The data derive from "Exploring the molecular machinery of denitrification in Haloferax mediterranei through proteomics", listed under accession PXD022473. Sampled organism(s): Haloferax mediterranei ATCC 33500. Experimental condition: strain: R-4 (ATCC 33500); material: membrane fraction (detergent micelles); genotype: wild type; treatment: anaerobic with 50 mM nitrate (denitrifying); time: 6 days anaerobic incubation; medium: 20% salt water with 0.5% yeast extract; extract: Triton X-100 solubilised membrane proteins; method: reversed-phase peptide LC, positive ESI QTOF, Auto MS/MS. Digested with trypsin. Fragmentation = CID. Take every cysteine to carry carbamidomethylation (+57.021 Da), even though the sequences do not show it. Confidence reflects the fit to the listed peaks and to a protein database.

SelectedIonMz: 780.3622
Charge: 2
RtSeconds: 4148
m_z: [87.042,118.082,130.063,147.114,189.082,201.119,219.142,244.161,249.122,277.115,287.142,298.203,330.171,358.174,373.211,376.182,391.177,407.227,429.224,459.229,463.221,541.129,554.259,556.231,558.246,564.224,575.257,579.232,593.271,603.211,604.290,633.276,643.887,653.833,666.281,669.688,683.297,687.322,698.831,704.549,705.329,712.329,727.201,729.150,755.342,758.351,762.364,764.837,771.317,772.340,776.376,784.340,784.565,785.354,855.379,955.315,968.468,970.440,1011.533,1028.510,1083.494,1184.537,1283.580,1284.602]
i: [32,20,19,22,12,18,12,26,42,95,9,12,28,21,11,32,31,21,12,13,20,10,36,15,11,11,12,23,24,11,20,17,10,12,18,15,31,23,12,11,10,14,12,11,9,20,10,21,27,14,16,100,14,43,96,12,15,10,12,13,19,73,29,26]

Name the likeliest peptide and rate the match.
EFVTDLATEYTDR (0.99)

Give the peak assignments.
554.259 = y4 | 683.297 = y5 | 784.340 = y6 | 855.379 = y7 | 968.468 = y8 | 1083.494 = y9 | 1184.537 = y10 | 1283.580 = y11 | 277.115 = b2 | 376.182 = b3 | 705.329 = b6 | 776.376 = b7 | 666.281 = y5-NH3 | 358.174 = b3-H2O | 459.229 = b4-H2O | 687.322 = b6-H2O | 249.122 = a2

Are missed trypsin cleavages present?
The peptide contains none.